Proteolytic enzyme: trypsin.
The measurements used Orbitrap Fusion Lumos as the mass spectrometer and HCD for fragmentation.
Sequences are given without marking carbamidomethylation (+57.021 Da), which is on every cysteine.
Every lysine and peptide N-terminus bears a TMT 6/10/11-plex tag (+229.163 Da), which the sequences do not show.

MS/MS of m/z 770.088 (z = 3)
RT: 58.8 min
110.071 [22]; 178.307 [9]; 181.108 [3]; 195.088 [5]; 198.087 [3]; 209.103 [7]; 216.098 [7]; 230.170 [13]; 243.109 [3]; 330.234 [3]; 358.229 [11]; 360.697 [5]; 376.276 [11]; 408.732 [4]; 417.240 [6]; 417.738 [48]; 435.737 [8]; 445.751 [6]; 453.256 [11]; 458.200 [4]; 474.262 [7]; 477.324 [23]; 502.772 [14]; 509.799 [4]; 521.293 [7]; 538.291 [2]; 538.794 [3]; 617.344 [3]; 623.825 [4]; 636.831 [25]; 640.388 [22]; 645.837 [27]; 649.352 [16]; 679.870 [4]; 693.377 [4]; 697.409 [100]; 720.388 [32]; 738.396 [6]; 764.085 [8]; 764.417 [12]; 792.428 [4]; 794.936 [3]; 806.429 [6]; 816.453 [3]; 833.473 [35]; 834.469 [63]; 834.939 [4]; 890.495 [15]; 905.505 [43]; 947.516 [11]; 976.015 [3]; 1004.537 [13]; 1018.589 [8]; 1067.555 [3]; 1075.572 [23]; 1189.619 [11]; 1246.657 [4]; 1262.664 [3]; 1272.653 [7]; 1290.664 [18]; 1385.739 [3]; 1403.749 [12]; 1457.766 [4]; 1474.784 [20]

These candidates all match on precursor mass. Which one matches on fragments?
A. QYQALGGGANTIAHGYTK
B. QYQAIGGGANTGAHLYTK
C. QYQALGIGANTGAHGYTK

The answer is A. Totals of matched b and y ions: 29 for A, 21 for B and 21 for C.

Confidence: 99%
Fragment annotation: 376.276 -> y1 | 477.324 -> y2 | 640.388 -> y3 | 697.409 -> y4 | 834.469 -> y5 | 417.738 -> y5^2 | 905.505 -> y6 | 453.256 -> y6^2 | 1018.589 -> y7 | 509.799 -> y7^2 | 617.344 -> y9^2 | 738.396 -> y13^2 | 794.936 -> y14^2 | 976.015 -> y17^2 | 358.229 -> b1 | 521.293 -> b2 | 649.352 -> b3 | 720.388 -> b4 | 833.473 -> b5 | 890.495 -> b6 | 947.516 -> b7 | 1004.537 -> b8 | 1075.572 -> b9 | 1189.619 -> b10 | 1290.664 -> b11 | 1403.749 -> b12 | 1474.784 -> b13 | 806.429 -> b14^2 | 834.939 -> b15^2 | 408.732 -> y5-18^2 | 816.453 -> b5-17 | 1272.653 -> b11-18 | 1385.739 -> b12-18 | 1457.766 -> b13-17 | 330.234 -> a1 | 1262.664 -> a11 | 764.085 -> precursor-18^3 | 764.417 -> precursor-17^3 | 181.108 -> internal AH-28 | 195.088 -> internal HG | 198.087 -> internal NT-18 | 209.103 -> internal AH | 216.098 -> internal NT | 243.109 -> internal GAN | 110.071 -> imm H | 230.170 -> intact tag